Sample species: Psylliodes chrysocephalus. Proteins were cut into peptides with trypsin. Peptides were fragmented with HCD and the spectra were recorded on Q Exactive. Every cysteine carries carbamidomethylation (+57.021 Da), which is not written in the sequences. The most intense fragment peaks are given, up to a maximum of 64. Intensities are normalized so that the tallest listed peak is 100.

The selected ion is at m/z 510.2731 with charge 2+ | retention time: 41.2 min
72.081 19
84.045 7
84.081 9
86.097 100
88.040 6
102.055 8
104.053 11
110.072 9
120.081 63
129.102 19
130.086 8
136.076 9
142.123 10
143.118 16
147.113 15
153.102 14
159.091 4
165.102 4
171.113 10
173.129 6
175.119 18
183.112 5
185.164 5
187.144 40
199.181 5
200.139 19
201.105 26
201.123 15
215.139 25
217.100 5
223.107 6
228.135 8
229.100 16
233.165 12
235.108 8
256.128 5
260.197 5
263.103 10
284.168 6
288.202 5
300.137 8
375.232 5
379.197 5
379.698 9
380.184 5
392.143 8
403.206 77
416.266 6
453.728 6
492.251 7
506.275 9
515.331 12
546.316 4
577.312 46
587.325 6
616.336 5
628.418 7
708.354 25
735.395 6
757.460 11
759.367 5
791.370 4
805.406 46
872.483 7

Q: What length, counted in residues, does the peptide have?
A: Number of residues: 9.

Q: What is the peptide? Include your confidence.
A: ITPMAMLSR, 99%

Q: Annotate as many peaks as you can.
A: 86.097: Imm-L/I, 403.206: y7(2+), 577.312: y5, 805.406: y7, 187.144: a2, 201.105: int PM-CO, 708.354: y6, 215.139: b2, 175.119: y1, 229.100: int PM, 201.123: int LS, 104.053: Imm-M, 506.275: y4, 300.137: int PMA, 173.129: int LS-CO, 453.728: y8(2+), 183.112: int LS-H2O, 375.232: y3

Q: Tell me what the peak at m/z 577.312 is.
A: That's y5 at m/z 577.312, in other words the last 5 residues (AMLSR), charge 1+.

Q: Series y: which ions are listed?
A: y1, y3, y4, y5, y6, y7 and y8.

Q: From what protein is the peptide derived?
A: MoaB/Mog domain-containing protein (PSYICH_LOCUS999, A0A9P0CEH3), residues 109 to 117.